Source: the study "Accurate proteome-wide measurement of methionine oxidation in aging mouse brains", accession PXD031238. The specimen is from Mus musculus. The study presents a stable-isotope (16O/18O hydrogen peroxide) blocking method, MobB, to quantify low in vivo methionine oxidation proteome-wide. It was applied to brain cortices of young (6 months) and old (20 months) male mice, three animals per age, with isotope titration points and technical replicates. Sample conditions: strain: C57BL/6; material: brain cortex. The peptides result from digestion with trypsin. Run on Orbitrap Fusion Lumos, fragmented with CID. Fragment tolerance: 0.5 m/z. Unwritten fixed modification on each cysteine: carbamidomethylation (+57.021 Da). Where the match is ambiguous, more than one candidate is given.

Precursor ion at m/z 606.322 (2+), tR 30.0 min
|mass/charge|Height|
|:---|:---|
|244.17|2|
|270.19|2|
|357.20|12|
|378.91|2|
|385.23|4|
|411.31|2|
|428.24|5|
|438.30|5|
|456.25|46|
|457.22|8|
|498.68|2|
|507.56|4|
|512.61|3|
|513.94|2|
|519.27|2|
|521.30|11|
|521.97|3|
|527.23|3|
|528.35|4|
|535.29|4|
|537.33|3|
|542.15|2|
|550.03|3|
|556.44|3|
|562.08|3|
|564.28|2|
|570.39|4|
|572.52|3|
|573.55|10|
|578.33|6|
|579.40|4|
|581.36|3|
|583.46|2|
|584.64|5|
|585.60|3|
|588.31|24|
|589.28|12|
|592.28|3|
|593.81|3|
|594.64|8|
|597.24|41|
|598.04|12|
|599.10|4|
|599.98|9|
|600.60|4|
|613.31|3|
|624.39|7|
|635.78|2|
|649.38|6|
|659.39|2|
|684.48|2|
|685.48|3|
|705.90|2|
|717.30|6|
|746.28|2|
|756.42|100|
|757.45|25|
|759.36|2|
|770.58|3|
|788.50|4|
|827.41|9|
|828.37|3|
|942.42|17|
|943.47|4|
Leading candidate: GLVDAPAPSAASR [confident]
Mods: none | Calculated monoisotopic mass: 1210.6306 Da | Intensity explained: 69% | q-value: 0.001 | From protein: Synapsin-2 (Syn2, Q64332) | Location: 100-112 | Precursor neutral mass: 1210.629 Da | Order taken from the database: G1-L2, P8-R13
Ions assigned: y8 756.42 | b5 456.25 | precursor-H2O 2+ 597.24 | y8 isotope 757.45 | y6 588.31 | y10 942.42 | y6 isotope 589.28 | a4 357.20 | y11 2+ 521.30 | y9 827.41 | b5 isotope 457.22 | b7 624.39 | b5-H2O 438.30 | a5 428.24 | y10 isotope 943.47 | b4 385.23 | b6-H2O 535.29 | y6-H2O 570.39 | y9 isotope 828.37 | b3 270.19 | y7 659.39 | y2-H2O 244.17